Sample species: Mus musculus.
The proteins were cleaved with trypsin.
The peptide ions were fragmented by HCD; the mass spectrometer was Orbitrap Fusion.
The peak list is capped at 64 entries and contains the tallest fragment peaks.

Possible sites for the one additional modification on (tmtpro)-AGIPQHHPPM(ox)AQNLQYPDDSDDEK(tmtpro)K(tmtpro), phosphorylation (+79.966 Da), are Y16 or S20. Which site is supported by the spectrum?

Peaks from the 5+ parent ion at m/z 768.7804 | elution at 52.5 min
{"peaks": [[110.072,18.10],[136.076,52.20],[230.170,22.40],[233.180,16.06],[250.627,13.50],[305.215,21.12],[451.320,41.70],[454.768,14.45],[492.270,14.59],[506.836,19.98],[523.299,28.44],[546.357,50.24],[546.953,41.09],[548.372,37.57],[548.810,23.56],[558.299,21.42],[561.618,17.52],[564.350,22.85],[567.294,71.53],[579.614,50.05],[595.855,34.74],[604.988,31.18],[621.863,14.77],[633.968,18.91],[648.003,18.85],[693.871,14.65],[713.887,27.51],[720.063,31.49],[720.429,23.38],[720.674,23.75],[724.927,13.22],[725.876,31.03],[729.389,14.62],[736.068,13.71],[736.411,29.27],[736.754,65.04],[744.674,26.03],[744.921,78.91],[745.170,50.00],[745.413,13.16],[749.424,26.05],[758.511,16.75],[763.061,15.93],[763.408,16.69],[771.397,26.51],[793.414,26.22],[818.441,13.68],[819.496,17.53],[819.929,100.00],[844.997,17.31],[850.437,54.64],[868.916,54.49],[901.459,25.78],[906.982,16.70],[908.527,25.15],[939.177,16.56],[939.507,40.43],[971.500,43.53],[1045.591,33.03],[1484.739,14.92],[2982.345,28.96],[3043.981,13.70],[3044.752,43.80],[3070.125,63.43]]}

The modified site is S20, giving (tmtpro)-AGIPQHHPPM(ox)AQNLQYPDDS(ph)DDEK(tmtpro)K(tmtpro). The assignment to S20 agrees with y9+++ at 579.614 and y9++ at 868.916, while the assignment to Y16 does not.

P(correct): 0.99
Marked peaks:
y9-H3PO4++: 819.929
b13+++: 567.294
b13++: 850.437
y9++: 868.916
imm Y: 136.076
b3: 546.357
y9+++: 579.614
y1: 451.320
b7: 1045.591
b14+++: 604.988
b7++: 523.299
y7-H3PO4++: 713.887
y8-H3PO4++: 771.397
b12++: 793.414
y10-H3PO4++: 901.459
b6: 908.527
y4++: 564.350
whole tag: 305.215
y3++: 506.836
y10+++: 633.968
imm H: 110.072
b14++: 906.982
y5++: 621.863
b10++: 693.871
b11++: 729.389
b6++: 454.768